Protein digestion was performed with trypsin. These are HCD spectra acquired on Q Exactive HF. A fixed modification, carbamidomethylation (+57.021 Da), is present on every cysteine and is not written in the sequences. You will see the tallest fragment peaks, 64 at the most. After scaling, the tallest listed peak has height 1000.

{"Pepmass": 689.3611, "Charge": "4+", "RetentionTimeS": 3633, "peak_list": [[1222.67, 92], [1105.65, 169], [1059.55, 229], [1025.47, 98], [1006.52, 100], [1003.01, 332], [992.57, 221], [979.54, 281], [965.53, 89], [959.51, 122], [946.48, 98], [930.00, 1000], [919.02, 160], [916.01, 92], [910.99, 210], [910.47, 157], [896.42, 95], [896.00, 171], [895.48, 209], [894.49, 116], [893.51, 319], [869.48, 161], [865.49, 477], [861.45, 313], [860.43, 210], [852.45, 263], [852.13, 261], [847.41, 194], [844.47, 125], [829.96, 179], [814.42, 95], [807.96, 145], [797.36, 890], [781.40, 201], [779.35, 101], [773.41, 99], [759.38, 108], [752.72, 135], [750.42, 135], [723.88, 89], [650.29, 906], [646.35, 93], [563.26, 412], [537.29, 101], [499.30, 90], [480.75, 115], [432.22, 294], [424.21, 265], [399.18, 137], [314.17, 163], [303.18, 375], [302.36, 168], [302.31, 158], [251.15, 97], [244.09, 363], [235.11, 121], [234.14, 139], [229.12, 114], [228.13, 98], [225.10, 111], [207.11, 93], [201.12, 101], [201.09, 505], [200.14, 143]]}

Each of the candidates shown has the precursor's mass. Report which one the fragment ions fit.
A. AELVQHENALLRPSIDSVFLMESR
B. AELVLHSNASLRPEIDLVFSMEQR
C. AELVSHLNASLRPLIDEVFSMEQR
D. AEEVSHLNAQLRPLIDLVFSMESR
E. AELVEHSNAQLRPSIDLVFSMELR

C. Matched b and y ions per candidate: 5 for A, 18 for B, 22 for C, 2 for D and 6 for E.

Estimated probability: 99%
Fragment ions:
200.14,int(LN-CO)
201.09,b(2)
201.12,int(SL)
207.11,int(FS-CO)
225.10,int(SH)
228.13,int(LN)
229.12,int(ID)
235.11,int(FS)
251.15,int(HL)
303.18,y(2)
314.17,b(3)
399.18,y(6) 2+
432.22,y(3)
563.26,y(4)
646.35,b(12) 2+
650.29,y(5)
750.42,b(7)
779.35,y(6)-H2O
781.40,y(20) 3+
797.36,y(6)
807.96,b(15) 2+
814.42,y(21) 3+
852.13,y(22) 3+
865.49,b(16) 2+
896.42,y(7)
910.47,y(15) 2+
930.00,b(17) 2+
979.54,b(18) 2+
1003.01,y(17) 2+
1025.47,y(8)
1059.55,y(18) 2+